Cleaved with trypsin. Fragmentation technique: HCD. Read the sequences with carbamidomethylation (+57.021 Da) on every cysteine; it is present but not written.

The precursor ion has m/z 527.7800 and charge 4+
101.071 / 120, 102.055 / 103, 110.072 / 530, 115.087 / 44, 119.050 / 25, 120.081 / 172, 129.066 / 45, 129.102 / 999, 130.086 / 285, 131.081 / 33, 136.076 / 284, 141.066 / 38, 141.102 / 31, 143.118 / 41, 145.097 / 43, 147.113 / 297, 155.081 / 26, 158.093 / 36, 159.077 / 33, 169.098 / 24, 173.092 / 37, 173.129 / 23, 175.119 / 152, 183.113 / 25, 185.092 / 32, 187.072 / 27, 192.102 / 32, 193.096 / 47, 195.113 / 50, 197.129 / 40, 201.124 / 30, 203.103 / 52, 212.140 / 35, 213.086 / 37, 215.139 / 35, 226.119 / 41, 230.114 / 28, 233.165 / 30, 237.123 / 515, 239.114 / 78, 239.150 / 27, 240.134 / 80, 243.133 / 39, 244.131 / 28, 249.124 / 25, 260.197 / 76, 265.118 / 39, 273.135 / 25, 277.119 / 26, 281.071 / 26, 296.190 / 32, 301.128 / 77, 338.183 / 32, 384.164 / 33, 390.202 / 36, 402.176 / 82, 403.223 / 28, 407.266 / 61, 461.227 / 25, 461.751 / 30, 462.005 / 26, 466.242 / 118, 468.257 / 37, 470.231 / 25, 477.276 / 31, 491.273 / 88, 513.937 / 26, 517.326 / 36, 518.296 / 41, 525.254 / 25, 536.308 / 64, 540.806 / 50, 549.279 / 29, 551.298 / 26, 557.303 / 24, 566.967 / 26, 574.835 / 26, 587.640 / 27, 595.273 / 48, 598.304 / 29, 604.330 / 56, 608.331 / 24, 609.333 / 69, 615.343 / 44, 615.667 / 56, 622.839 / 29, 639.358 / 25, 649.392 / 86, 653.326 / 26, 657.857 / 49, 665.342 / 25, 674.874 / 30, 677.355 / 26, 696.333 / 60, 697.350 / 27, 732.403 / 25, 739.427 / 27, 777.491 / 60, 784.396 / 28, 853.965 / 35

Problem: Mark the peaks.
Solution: immonium Q (101.071) | immonium E (102.055) | immonium H (110.072) | immonium F (120.081) | y1-H2O (129.102) | y1-NH3 (130.086) | immonium Y (136.076) | y1 (147.113) | internal LE-CO (215.139) | a2 (237.123) | internal HT (239.114) | internal LE (243.133) | internal DK (244.131) | internal EF-CO (249.124) | y2 (260.197) | b2 (265.118) | internal YH-CO (273.135) | internal EF (277.119) | internal YH (301.128) | b3-H2O (384.164) | internal LEF (390.202) | b3 (402.176) | y3 (407.266) | y15++++ (461.751) | y15++++ M+1 (462.005) | y8++ (517.326) | y4-H2O (518.296) | y4 (536.308) | y9++ (574.835) | y15+++ (615.343) | y10++ (639.358) | y5 (649.392) | y11++ (674.874) | y6 (777.491) | y14++ (853.965)

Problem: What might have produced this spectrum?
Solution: TYHTEKAEDKQKLEFLK, near certain, 99%